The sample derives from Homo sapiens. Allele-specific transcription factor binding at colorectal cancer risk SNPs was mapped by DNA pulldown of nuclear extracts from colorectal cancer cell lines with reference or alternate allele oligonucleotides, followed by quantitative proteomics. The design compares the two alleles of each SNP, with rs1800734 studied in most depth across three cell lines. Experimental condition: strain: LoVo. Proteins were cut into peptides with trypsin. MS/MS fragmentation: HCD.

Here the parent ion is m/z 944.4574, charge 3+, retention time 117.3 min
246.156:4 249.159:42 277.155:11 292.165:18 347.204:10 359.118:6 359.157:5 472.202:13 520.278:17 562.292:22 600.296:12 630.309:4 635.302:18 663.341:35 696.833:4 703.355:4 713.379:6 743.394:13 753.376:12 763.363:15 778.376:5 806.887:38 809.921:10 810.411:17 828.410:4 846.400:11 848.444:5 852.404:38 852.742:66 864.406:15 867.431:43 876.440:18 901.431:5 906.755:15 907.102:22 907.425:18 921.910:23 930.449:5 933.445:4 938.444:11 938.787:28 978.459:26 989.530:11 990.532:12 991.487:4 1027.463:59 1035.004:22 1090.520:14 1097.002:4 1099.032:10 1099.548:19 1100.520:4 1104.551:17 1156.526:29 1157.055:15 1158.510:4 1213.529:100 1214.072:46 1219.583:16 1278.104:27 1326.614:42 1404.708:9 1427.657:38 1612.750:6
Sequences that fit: {"LYKDDQLLDDGKTLGEC(+57.02)GFTSQTAR": 0.99}
Modified residues: carbamidomethylation on C17 | Mass error: +2.1 ppm | Backbone bonds with an ion: 21 of 24 | Protein: Elongin-B (ELOB, Q15370) | Protein's organism: Homo sapiens | Precursor neutral mass: 2830.350 Da | Order taken from the database: G15-E16, S21-Q22, A24-R25
What each peak is:
246.156 y2
347.204 y3
562.292 y5
663.341 y6
810.411 y7
867.431 y8
1027.463 y9
1213.529 y11
1326.614 y12
1427.657 y13
778.376 y14²⁺
806.887 y15²⁺
864.406 y16²⁺
921.910 y17²⁺
978.459 y18²⁺
1035.004 y19²⁺
1099.032 y20²⁺
1214.072 y22²⁺
1278.104 y23²⁺
852.404 y23³⁺
906.755 y24³⁺
277.155 b2
520.278 b4
635.302 b5
763.363 b6
876.440 b7
989.530 b8
1104.551 b9
1219.583 b10
1404.708 b12
753.376 b13²⁺
809.921 b14²⁺
1090.520 y20-NH3²⁺
249.159 a2
938.444 parent-H2O³⁺
938.787 parent-NH3³⁺
292.165 int YK
359.118 int DDQ
359.157 int KDD
472.202 int DDQL
852.742 y23³⁺ iso1
990.532 b8 iso1